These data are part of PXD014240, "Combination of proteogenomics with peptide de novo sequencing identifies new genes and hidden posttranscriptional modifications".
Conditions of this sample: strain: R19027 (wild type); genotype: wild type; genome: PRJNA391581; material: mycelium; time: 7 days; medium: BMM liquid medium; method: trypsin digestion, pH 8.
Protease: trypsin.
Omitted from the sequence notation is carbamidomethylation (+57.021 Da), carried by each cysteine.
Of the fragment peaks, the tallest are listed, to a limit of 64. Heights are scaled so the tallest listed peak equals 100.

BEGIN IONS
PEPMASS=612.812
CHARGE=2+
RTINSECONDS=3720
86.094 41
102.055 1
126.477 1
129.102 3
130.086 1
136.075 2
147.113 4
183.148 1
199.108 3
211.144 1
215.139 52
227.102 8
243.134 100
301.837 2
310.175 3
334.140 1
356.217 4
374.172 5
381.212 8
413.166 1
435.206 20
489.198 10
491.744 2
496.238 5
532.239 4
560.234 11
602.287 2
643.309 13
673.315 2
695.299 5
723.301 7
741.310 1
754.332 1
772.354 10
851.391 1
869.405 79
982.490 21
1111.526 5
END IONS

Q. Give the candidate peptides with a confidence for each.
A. IELPEFDAYK (high, 99%)

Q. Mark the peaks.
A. 86.09 -> imm L/I, 102.06 -> imm E, 129.10 -> y1-H2O, 130.09 -> y1-NH3, 136.08 -> imm Y, 147.11 -> y1, 183.15 -> LP-CO internal, 199.11 -> PE-CO internal, 211.14 -> LP internal, 215.14 -> a2, 227.10 -> PE internal, 243.13 -> b2, 310.18 -> y2, 334.14 -> FDA internal, 356.22 -> b3, 374.17 -> PEF internal, 381.21 -> y3, 435.21 -> y7 2+, 489.20 -> PEFD internal, 491.74 -> y8 2+, 496.24 -> y4, 560.23 -> PEFDA internal, 643.31 -> y5, 723.30 -> PEFDAY internal, 754.33 -> y6-H2O, 772.35 -> y6, 851.39 -> y7-H2O, 869.41 -> y7, 982.49 -> y8, 1111.53 -> y9

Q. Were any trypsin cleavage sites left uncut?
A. No missed sites.